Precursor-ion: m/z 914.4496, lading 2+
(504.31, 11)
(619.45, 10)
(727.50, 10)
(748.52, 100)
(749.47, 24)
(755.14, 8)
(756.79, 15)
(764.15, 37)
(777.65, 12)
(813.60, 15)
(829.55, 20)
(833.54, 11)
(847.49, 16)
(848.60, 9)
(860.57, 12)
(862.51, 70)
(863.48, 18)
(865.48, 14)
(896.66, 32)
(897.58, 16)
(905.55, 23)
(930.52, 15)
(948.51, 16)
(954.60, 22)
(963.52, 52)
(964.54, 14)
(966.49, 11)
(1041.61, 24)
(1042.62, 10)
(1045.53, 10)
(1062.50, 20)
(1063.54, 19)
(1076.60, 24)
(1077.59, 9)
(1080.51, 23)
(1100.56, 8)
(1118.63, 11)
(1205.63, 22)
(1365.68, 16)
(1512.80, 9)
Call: TTIFC[+57.0215]ELTNPFGNSVK [99%]
Modified residues: carbamidomethylation on C5
Molecular formula: C81H126N20O26S
Calculated monoisotopic mass: 1826.8873 Da
Intensity explained: 65%
Bonds covered: 9 of 15
Neutral mass: 1826.885 Da
Order not fixed by the main ion series: P10-F11, G12-K16
Marked peaks: 504.31 -> y5 | 748.52 -> y7 | 749.47 -> y7 M+1 | 756.79 -> y13^2+ | 813.60 -> y14^2+ | 847.49 -> b7-18 | 848.60 -> b7-18 M+1 | 862.51 -> y8 | 863.48 -> y8 M+1 | 865.48 -> b7 | 905.55 -> p-18^2+ | 948.51 -> b8-18 | 963.52 -> y9 | 964.54 -> y9 M+1 | 966.49 -> b8 | 1062.50 -> b9-18 | 1076.60 -> y10 | 1077.59 -> y10 M+1 | 1080.51 -> b9 | 1205.63 -> y11 | 1365.68 -> y12 | 1512.80 -> y13

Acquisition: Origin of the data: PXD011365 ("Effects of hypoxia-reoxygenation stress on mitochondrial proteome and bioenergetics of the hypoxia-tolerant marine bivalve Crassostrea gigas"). Organism of origin: Magallana gigas. Sample conditions: material: gill mitochondria; extract: phosphoprotein-enriched mitochondrial proteins. Enzyme: trypsin. Fragment tolerance: 0.5 m/z.